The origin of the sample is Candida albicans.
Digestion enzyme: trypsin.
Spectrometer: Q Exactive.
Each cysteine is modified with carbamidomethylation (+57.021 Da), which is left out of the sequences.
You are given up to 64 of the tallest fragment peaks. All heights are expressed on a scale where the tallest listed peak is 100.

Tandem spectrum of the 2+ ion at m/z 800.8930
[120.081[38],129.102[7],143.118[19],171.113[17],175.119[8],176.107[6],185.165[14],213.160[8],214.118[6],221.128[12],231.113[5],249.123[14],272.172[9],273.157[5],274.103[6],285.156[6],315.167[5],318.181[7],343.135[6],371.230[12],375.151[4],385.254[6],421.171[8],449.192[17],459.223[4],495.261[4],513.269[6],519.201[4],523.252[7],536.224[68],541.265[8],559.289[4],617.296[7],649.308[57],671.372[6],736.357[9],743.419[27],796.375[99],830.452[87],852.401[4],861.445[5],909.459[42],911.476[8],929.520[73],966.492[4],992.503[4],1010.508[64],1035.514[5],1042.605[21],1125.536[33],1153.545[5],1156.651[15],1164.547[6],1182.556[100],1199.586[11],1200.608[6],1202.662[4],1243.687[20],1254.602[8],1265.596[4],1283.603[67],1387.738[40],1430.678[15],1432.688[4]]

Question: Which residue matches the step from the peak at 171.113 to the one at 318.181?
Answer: Measured gap 147.068 versus residue mass 147.068: a match to phenylalanine (F).

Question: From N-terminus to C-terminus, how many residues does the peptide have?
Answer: 15 residues in total.

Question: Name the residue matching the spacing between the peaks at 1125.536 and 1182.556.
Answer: The distance between the peaks is 57.020, which fits the residue mass of glycine (G), 57.021.

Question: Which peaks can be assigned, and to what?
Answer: y1+ +R at 175.119 | y4+ +GCG at 449.192 | y5+ +S at 536.224 | y6+ +I at 649.308 | y7+ +F at 796.375 | y8+ +L at 909.459 | y9+ +T at 1010.508 | y10+ +D at 1125.536 | y11+ +G at 1182.556 | y12+ +T at 1283.603 | y13+ +F at 1430.678 | b2+ +AV at 171.113 | b3+ +F at 318.181 | y5-NH3+ at 519.201 | y9-H2O+ at 992.503 | y11-H2O+ at 1164.547 | y12-H2O+ at 1265.596 | a2+ at 143.118 | int FT-CO at 221.128 | int FT-H2O at 231.113 | int FT at 249.123 | int TGD at 274.103 | int TGDT at 375.151 | int FTGD at 421.171 | immonium F at 120.081

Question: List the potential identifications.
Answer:
* AVFTGDTLFISGCGR, 99%
Another precursor seems to contribute: LVGSSNLVSPNFLPR (2+, m/z 800.45): b2+ at 213.160 | y2+ at 272.172 | y3+ at 385.254 | b7+ at 671.372 | y6+ at 743.419 | y7+ at 830.452 | y8+ at 929.520 | y9+ at 1042.605 | y10+ at 1156.651 | y13+ at 1387.738